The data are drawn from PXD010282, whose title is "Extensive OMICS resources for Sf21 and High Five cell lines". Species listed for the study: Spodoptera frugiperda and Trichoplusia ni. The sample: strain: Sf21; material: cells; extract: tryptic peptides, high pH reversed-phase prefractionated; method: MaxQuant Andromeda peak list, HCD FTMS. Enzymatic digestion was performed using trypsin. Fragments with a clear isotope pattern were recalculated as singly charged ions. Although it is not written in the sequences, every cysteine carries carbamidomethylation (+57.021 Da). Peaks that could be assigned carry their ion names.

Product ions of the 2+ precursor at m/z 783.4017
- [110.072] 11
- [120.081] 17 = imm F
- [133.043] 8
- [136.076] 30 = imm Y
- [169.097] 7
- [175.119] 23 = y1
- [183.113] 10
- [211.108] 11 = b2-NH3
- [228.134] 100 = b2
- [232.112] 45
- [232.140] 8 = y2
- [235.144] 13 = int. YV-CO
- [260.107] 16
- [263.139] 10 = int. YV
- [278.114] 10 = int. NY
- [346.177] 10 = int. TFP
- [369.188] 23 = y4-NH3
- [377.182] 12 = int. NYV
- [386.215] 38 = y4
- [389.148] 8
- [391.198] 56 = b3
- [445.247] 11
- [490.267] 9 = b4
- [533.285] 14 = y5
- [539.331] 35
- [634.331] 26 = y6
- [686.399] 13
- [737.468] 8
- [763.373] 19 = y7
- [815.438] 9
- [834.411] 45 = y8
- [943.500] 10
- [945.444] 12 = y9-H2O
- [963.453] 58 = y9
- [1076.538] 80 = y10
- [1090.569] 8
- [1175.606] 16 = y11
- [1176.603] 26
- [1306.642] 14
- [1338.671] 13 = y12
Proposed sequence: LNYVIEAETFPGGR
How sure: 99%
Modifications: none
Elemental formula: C71H108N18O22
Calculated monoisotopic mass: 1564.7886 Da
Error: +0.2 ppm
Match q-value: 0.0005
Precursor neutral mass: 1564.789 Da
Stretches of unproven order: L1-N2, P11-G12